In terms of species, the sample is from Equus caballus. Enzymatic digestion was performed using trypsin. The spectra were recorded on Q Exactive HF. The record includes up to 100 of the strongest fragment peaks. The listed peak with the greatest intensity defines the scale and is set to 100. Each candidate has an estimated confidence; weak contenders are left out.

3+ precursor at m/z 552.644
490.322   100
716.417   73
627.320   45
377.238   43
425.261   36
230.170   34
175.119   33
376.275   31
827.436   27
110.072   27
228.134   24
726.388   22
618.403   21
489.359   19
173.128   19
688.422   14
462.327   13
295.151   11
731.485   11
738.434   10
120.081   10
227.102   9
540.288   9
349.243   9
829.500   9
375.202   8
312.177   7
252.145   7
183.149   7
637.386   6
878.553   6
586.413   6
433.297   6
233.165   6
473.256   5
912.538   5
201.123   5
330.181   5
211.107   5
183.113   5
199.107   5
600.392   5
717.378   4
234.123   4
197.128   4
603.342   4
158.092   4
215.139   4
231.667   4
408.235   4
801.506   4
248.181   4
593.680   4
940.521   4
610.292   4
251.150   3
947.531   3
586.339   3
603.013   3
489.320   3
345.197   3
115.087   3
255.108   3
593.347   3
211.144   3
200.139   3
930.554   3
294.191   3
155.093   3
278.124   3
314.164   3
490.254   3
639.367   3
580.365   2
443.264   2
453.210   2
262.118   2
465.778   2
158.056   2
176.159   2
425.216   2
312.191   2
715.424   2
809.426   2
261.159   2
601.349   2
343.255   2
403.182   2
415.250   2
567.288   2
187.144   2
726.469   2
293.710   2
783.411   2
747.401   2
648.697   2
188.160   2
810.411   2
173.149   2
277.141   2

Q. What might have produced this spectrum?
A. (tmt)-FIPEITVSDIHR, 99%

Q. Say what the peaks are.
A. {"Imm-H": 110.072, "Imm-F": 120.081, "y1-NH3": 158.092, "int(TV-CO)": 173.128, "y1": 175.119, "int(TV-H2O)": 183.113, "int(IP-CO)": 183.149, "int(IT-CO)": 187.144, "int(IT-H2O)": 197.128, "int(PE-CO)": 199.107, "int(TV)": 201.123, "int(IP)": 211.144, "int(IT)": 215.139, "int(PE)": 227.102, "cleaved tag": 230.170, "int(IH)": 251.150, "y2-NH3": 295.151, "y2": 312.177, "y5++": 314.164, "a1": 349.243, "b1": 377.238, "int(TVSD)": 403.182, "y3-NH3": 408.235, "y3": 425.261, "int(SDIH)": 453.210, "a2": 462.327, "b2": 490.322, "y4": 540.288, "y5-NH3": 610.292, "y5": 627.320, "a4": 688.422, "b4": 716.417, "y6": 726.388, "a5": 801.506, "y7-H2O": 809.426, "y7-NH3": 810.411, "y7": 827.436, "b5": 829.500, "b6-H2O": 912.538, "b6": 930.554, "y8": 940.521}

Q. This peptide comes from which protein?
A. L-2-hydroxyglutarate dehydrogenase, mitochondrial (L2HGDH, A0A9L0R891), residues 583 to 594.